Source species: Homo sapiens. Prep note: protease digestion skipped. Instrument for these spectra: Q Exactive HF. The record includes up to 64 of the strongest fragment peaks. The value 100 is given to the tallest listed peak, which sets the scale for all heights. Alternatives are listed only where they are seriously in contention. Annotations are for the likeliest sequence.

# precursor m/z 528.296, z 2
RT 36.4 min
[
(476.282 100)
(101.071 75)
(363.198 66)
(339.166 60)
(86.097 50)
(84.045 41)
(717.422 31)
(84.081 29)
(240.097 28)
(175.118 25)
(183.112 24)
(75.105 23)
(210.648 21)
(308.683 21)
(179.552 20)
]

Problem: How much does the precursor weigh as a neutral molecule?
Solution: A neutral mass of 1054.577 Da follows from (m/z − 1.00728) × 2.

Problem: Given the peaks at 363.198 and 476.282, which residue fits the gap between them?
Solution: A residue mass of 113.084, that of leucine or isoleucine (L/I), matches the observed gap of 113.084.

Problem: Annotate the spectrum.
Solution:
- y4, 476.28
- Q immonium, 101.07
- y3, 363.20
- b3, 339.17
- L/I immonium, 86.10
- a1, 84.05
- y6, 717.42
- y1, 175.12
- a2, 183.11

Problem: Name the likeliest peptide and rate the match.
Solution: [Gln->pyro-Glu]-QVQQILTSR (0.98)

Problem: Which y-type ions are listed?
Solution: y1, y3, y4 and y6.